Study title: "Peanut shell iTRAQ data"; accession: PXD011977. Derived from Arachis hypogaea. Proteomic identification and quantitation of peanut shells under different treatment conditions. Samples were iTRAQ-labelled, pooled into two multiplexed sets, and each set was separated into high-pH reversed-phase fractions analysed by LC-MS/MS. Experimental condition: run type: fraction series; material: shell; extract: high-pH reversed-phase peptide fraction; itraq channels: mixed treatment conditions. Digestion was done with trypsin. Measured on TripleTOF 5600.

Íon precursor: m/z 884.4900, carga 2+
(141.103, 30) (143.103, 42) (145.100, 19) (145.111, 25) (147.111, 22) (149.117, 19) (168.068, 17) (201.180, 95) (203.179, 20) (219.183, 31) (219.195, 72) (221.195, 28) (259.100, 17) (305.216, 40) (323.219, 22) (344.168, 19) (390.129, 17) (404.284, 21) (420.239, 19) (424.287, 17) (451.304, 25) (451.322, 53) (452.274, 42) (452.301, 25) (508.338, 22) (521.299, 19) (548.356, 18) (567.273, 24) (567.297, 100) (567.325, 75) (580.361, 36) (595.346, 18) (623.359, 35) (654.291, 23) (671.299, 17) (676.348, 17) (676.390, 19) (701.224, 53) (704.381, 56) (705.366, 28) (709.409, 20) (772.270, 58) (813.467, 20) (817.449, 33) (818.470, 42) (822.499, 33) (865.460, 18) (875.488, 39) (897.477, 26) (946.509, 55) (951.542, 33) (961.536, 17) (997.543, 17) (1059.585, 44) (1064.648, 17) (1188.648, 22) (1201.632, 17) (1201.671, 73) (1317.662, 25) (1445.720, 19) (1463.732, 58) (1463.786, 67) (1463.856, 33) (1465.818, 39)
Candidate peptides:
* [iTRAQ8plex]-FDHIELEEK[iTRAQ8plex] [0.99]
Mods: an iTRAQ 8-plex tag on the N-terminus and an iTRAQ 8-plex tag on K9 | Chemical formula: C66[13C]14H126N18[15N]2O24 | Calculated mass: 1766.9664 Da | Error: -0.6 ppm | Share of listed intensity explained: 35% | Backbone bonds with an ion: 8 of 8 | Protein match: Uncharacterized protein (Ahy_A07g037359, A0A445CIH8) | Species: Arachis hypogaea | Precursor neutral mass: 1766.965 Da | Residues whose order the peaks leave open: none
Labelled peaks: 567.297 b2 | 1201.671 y7 | 704.381 b3 | 946.509 b5 | 451.322 y1 | 1059.585 b6 | 452.274 b1 | 305.216 whole tag | 875.488 p-H2O(2+) | 580.361 y2 | 951.542 y5 | 817.449 b4 | 822.499 y4 | 1317.662 b8 | 1188.648 b7 | 709.409 y3 | 521.299 b6-H2O(2+) | 424.287 a1